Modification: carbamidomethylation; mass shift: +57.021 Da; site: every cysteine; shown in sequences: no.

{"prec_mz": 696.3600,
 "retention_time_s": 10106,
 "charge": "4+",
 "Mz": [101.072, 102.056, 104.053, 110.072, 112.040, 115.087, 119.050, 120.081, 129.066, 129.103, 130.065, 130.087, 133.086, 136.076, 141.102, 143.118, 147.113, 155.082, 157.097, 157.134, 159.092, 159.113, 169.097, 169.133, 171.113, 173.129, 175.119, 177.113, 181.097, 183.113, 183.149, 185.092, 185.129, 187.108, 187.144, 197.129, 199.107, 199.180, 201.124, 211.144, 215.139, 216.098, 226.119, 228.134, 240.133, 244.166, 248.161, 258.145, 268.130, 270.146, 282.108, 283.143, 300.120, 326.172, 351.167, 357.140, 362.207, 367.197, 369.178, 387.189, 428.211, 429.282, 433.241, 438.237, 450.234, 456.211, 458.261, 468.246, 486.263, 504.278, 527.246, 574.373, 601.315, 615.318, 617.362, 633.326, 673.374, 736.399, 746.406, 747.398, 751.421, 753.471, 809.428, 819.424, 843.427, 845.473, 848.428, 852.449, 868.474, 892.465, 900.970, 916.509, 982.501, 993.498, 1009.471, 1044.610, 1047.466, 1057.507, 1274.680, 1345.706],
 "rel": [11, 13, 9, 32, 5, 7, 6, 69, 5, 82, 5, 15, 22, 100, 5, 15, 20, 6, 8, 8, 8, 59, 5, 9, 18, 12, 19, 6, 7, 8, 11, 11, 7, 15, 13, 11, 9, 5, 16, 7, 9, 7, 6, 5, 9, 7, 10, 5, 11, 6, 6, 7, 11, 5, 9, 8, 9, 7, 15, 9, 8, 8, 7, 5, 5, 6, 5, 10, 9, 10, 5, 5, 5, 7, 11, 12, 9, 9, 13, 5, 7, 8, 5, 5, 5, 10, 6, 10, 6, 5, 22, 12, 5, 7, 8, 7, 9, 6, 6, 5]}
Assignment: SVPTSTVFYPSDGVATEKAVELAANTK, 0.99
Mods: none; Elemental formula: C123H196N30O43; Intensity explained: 53%; Protein's organism: Homo sapiens; Observed mass: 2781.411 Da; Stretches of unproven order: S1-V2, P3-F8, S11-D12, G13-V14, T16-E17
Peak labels: 136.076 [Y immonium]; 129.103 [y1-H2O]; 120.081 [F immonium]; 159.113 [a2]; 900.970 [y18 2+]; 147.113 [y1]; 130.087 [y1-NH3]; 187.108 [b2]; 102.056 [E immonium]; 746.406 [y7]; 916.509 [y9]; 633.326 [int PTSTVF]; 300.120 [int PSD]; 617.362 [y6]; 504.278 [y5]; 852.449 [y17 2+]; 248.161 [y2]; 845.473 [y8]; 486.263 [y5-H2O]; 362.207 [y3]; 673.374 [y13 2+]; 387.189 [int PTST]; 357.140 [int PSDG]; 751.421 [y15 2+]; 1044.610 [y10]; 433.241 [y4]; 367.197 [b4-H2O]; 282.108 [int PSD-H2O]; 456.211 [int PSDGV]; 1274.680 [y12]; 892.465 [y18-NH3 2+]; 982.501 [b9]; 228.134 [int GVA]; 169.097 [b2-H2O]; 527.246 [int PSDGVA]; 819.424 [b8]; 843.427 [y17-H2O 2+]

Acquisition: The material is from Homo sapiens. Conditions of this sample: material: peripheral blood mononuclear cells; treatment: untreated control; extract: cytoplasmic proteins; method: LC-MS/MS, Q Exactive. The peptides result from digestion with trypsin. How were the ions fragmented? By HCD.